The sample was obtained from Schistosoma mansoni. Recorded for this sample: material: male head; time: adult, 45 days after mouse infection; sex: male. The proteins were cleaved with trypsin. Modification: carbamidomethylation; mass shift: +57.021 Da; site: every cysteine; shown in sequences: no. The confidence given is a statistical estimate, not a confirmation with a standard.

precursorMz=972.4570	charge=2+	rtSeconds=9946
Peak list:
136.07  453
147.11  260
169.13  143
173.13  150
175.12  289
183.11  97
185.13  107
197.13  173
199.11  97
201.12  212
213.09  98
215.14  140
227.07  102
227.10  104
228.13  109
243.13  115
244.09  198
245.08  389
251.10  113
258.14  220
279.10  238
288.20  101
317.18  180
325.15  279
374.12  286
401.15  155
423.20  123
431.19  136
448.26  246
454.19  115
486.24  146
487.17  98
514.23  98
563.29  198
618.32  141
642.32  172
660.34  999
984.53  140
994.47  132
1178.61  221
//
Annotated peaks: 147.11 -> y_1 +K | 448.26 -> y_4 +GMI | 563.29 -> y_5 +N(deam) | 660.34 -> y_6 +P | 279.10 -> b_2 +YD | 251.10 -> a_2 | 401.15 -> int(PN(deam)GM) | 514.23 -> int(PN(deam)GMI) | 136.07 -> imm Y
Peptide candidates:
* YDECLDYVLIPN(deam)GMIK | 0.70
Precursor neutral mass: 1942.899 Da